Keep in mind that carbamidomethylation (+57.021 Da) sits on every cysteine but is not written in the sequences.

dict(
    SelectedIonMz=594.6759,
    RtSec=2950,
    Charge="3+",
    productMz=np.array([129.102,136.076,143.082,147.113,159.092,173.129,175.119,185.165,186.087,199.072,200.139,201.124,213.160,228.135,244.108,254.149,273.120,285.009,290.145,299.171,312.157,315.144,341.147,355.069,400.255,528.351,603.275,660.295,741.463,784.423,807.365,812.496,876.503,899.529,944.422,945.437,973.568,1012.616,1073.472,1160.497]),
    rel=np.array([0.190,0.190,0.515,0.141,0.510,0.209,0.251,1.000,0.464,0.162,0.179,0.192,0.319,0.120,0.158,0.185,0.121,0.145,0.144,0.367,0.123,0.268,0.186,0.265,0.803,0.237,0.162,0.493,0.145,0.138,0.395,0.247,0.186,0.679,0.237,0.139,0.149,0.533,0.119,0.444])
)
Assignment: AAESIANILSANVKPGVK, probability 90%
Modifications: none; Calculated monoisotopic mass: 1781.0047 Da; Error: +0.7 ppm; Explained intensity: 38%; Protein's organism: Elysia crispata; Order not shown by the fragments: E3-I8, N12-V13, P15-V17
Fragment assignments: y1 +K = 147.113; y4 +PGV = 400.255; y5 +K = 528.351; y7 +NV = 741.463; y8 +A = 812.496; y9 +S = 899.529; y10 +L = 1012.616; b2 +AA = 143.082; y1-18 = 129.102; b4-18 = 341.147; PGV internal = 254.149; SAN internal = 273.120; IAN internal = 299.171

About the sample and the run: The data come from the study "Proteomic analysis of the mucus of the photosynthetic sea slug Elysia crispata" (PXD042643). The sample comes from Elysia crispata. Sample conditions: material: mucus; time: adult. Digestion of the proteins employed trypsin. Peptides were fragmented with HCD and the spectra were recorded on Q Exactive.